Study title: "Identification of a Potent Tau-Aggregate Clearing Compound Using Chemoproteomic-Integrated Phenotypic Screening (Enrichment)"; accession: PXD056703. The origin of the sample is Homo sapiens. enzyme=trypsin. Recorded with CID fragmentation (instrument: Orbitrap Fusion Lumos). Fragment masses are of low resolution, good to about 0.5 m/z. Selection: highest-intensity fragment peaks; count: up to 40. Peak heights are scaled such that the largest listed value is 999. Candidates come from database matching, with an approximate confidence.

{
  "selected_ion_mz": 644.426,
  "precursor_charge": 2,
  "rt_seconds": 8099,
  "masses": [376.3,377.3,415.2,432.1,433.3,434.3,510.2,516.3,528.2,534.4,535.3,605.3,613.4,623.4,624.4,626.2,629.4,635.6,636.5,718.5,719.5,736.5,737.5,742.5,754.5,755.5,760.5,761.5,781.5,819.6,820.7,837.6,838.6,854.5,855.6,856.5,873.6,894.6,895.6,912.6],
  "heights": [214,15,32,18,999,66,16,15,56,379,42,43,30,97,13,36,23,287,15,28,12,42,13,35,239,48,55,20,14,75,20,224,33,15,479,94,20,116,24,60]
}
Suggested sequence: STLLLLLTGK[TMT6plex]
Confidence in the match: high
Alternative assignments: none
PTMs: a TMT 6/10/11-plex tag on K10
Chemical formula: C57[13C]4H111N12[15N]O16
Share of listed intensity explained: 90%
Organism: Homo sapiens
Measured neutral mass: 1286.837 Da
Peak annotations: y2+ at 433.3; b8+ at 855.6; y3+ at 534.4; prec-H2O++ at 635.6; b7+ at 754.5; b8-H2O+ at 837.6; y1+ at 376.3; b9-H2O+ at 894.6; b6-H2O+ at 623.4; y2+ M+1 at 434.3; b9+ at 912.6; b5+ at 528.2; y5+ at 760.5; b7+ M+1 at 755.5; y3+ M+1 at 535.3; b7-H2O+ at 736.5; y5-H2O+ at 742.5; b8-H2O+ M+1 at 838.6; b4+ at 415.2; a6+ at 613.4; y4-H2O+ at 629.4; y5+ M+1 at 761.5; y6+ at 873.6; y1+ M+1 at 377.3; b7-H2O+ M+1 at 737.5; b6-H2O+ M+1 at 624.4